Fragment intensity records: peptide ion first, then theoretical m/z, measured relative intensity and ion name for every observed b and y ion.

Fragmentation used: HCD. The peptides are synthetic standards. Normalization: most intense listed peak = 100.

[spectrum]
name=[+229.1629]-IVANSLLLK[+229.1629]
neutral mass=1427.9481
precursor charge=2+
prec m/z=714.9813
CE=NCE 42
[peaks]
343.254 100 "b1"
376.276 70 "y1"
442.323 57 "b2"
489.360 46 "y2"
513.360 30 "b3"
602.444 30 "y3"
627.403 28 "b4"
714.435 42 "b5"
802.560 12 "y5"
827.519 30 "b6"
916.603 10 "y6"
940.603 20 "b7"
987.640 13 "y7"
1053.687 6 "b8"
1086.708 13 "y8"

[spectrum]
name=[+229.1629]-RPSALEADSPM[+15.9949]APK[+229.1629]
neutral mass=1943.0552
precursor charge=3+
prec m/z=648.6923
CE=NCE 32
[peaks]
237.168 12 "y2²⁺"
272.686 2 "y3²⁺"
321.200 1 "b4²⁺"
346.204 2 "y4²⁺"
376.276 12 "y1"
377.742 2 "b5²⁺"
386.271 4 "b1"
394.731 58 "y5²⁺"
438.247 6 "y6²⁺"
442.264 15 "b6²⁺"
473.328 95 "y2"
477.782 7 "b7²⁺"
535.296 100 "b8²⁺"
544.366 34 "y3"
578.812 45 "b9²⁺"
691.401 11 "y4"
700.856 28 "b11²⁺"
736.374 12 "b12²⁺"
754.477 2 "b5"
788.454 14 "y5"
875.486 11 "y6"
883.520 6 "b6"
954.557 4 "b7"
990.513 1 "y7"
1061.550 1 "y8"
1069.584 22 "b8"
1156.616 22 "b9"

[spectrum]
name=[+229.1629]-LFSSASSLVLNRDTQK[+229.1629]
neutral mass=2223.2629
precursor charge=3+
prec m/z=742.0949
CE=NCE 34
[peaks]
343.254 100 "b1"
376.276 33 "y1"
605.382 33 "y3"
720.409 33 "y4"
941.515 67 "y15²⁺"

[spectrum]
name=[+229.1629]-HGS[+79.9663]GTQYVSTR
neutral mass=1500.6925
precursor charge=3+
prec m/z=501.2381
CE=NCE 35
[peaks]
175.119 21 "y1"
184.118 5 "b1²⁺"
212.629 2 "b2²⁺"
231.637 4 "y4²⁺"
363.199 77 "y3"
367.229 10 "b1"
375.163 4 "b5²⁺"
424.251 5 "b2"
439.192 6 "b6²⁺"
462.267 86 "y4"
520.724 2 "b7²⁺"
625.330 100 "y5"
753.389 21 "y6"
854.437 2 "y7"
877.377 2 "b6"

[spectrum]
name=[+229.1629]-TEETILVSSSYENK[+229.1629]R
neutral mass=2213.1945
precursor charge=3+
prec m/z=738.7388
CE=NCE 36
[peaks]
175.119 77 "y1"
266.692 4 "y2²⁺"
323.714 19 "y3²⁺"
331.218 15 "b1"
388.235 4 "y4²⁺"
460.260 19 "b2"
469.766 4 "y5²⁺"
513.282 4 "y6²⁺"
556.799 8 "y7²⁺"
589.303 31 "b3"
600.315 15 "y8²⁺"
646.420 8 "y3"
649.849 15 "y9²⁺"
690.351 81 "b4"
706.391 15 "y10²⁺"
762.933 8 "y11²⁺"
803.435 100 "b5"
813.457 15 "y12²⁺"
877.978 12 "y13²⁺"
916.519 62 "b6"
938.526 12 "y5"
942.499 15 "y14²⁺"
1015.587 23 "b7"
1020.549 27 "b14²⁺"
1025.558 23 "y6"
1102.619 8 "b8"
1112.590 19 "y7"
1199.622 58 "y8"
1298.690 35 "y9"
1411.774 27 "y10"

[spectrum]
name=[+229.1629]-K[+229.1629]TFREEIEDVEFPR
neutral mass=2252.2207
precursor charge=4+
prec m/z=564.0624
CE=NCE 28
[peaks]
175.119 15 "y1"
272.172 9 "y2"
294.218 4 "b1²⁺"
374.234 6 "b5³⁺"
417.248 32 "b6³⁺"
419.240 32 "y3"
454.943 4 "b7³⁺"
497.957 22 "b8³⁺"
536.300 100 "b9³⁺"
548.283 18 "y4"
569.322 20 "b10³⁺"
612.337 69 "b11³⁺"
647.351 26 "y5"
661.359 9 "b12³⁺"
762.378 9 "y6"
803.946 11 "b9²⁺"
891.421 8 "y7"
918.001 12 "b11²⁺"
1004.505 6 "y8"

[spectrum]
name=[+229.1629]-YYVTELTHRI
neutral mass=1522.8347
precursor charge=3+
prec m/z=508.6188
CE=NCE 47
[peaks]
132.102 3 "y1"
213.135 6 "y3²⁺"
263.658 2 "y4²⁺"
288.203 9 "y2"
393.234 100 "b1"
425.262 13 "y3"
526.310 35 "y4"
556.297 76 "b2"
639.394 10 "y5"
655.365 24 "b3"
756.413 10 "b4"
768.436 4 "y6"
869.484 3 "y7"
885.456 2 "b5"

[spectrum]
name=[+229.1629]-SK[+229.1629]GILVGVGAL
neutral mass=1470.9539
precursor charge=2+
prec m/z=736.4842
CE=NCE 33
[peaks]
132.102 6 "y1"
203.139 5 "y2"
260.160 6 "y3"
317.202 2 "b1"
359.229 3 "y4"
416.250 4 "y5"
479.328 40 "b5²⁺"
515.319 3 "y6"
528.863 62 "b6²⁺"
557.373 95 "b7²⁺"
606.908 97 "b8²⁺"
628.403 1 "y7"
635.418 100 "b9²⁺"
670.937 95 "b10²⁺"
674.460 2 "b2"
731.482 2 "b3"
844.566 8 "b4"
957.650 14 "b5"
1056.718 12 "b6"
1113.740 8 "b7"
1155.766 1 "y10"
1212.808 4 "b8"
1269.829 2 "b9"

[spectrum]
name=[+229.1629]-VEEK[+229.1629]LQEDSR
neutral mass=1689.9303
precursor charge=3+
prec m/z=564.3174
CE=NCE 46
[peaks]
175.119 24 "y1"
262.151 100 "y2"
329.239 9 "b1"
377.178 5 "y3"
458.281 11 "b2"
472.794 11 "b4²⁺"
506.221 2 "y4"
529.337 4 "b5²⁺"
587.324 10 "b3"
593.366 3 "b6²⁺"
634.279 3 "y5"
715.401 4 "b8²⁺"
747.363 3 "y6"
758.917 1 "b9²⁺"

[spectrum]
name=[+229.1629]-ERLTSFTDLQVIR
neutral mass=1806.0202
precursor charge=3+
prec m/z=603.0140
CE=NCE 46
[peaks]
175.119 51 "y1"
258.161 14 "b2²⁺"
288.203 8 "y2"
359.213 9 "b1"
365.226 2 "b4²⁺"
387.271 10 "y3"
408.742 4 "b5²⁺"
482.277 5 "b6²⁺"
515.330 13 "y4"
532.801 5 "b7²⁺"
590.322 100 "y10²⁺"
628.414 40 "y5"
646.864 9 "y11²⁺"
710.885 7 "b10²⁺"
724.915 1 "y12²⁺"
743.441 13 "y6"
816.478 2 "b5"
844.489 12 "y7"
963.546 1 "b6"
991.557 5 "y8"
1078.589 6 "y9"
1179.637 23 "y10"
1292.721 5 "y11"
1420.763 1 "b10"

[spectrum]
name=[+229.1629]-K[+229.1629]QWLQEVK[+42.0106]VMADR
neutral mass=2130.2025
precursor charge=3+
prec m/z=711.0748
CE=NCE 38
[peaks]
175.119 100 "y1"
290.146 6 "y2"
294.218 13 "b1²⁺"
358.247 42 "b2²⁺"
361.183 10 "y3"
430.737 1 "y7²⁺"
451.287 70 "b3²⁺"
492.223 19 "y4"
507.829 45 "b4²⁺"
571.858 45 "b5²⁺"
587.428 10 "b1"
591.292 24 "y5"
636.379 72 "b6²⁺"
685.913 29 "b7²⁺"
715.487 10 "b2"
761.397 29 "y6"
770.966 37 "b8²⁺"
820.500 12 "b9²⁺"
860.466 20 "y7"
901.566 5 "b3"
979.053 7 "b12²⁺"
1014.650 6 "b4"
1117.567 22 "y9"
1142.709 3 "b5"
1230.651 12 "y10"
1271.751 4 "b6"
1370.820 2 "b7"
1416.730 3 "y11"
1544.789 2 "y12"

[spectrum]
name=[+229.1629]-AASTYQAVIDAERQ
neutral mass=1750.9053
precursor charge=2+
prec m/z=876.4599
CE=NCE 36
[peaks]
147.076 6 "y1"
301.207 39 "b1"
303.178 23 "y2"
372.244 25 "b2"
432.220 3 "y3"
459.276 16 "b3"
503.257 100 "y4"
560.324 23 "b4"
618.284 9 "y5"
723.387 18 "b5"
731.368 5 "y6"
803.425 11 "b13²⁺"
830.437 7 "y7"
851.446 27 "b6"
901.474 14 "y8"
922.483 32 "b7"
1021.552 23 "b8"
1029.532 7 "y9"
1134.636 5 "b9"
1192.596 10 "y10"
1249.663 16 "b10"
1293.643 9 "y11"
1380.675 13 "y12"
1449.742 2 "b12"
1451.713 15 "y13"

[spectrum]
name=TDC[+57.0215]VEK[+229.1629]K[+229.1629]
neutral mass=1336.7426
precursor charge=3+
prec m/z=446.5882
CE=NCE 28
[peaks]
217.082 16 "b2"
367.270 24 "y2²⁺"
376.276 14 "y1"
377.113 11 "b3"
431.792 100 "y3²⁺"
476.181 1 "b4"
481.326 65 "y4²⁺"
481.744 2 "b6²⁺"
561.341 88 "y5²⁺"
618.855 17 "y6²⁺"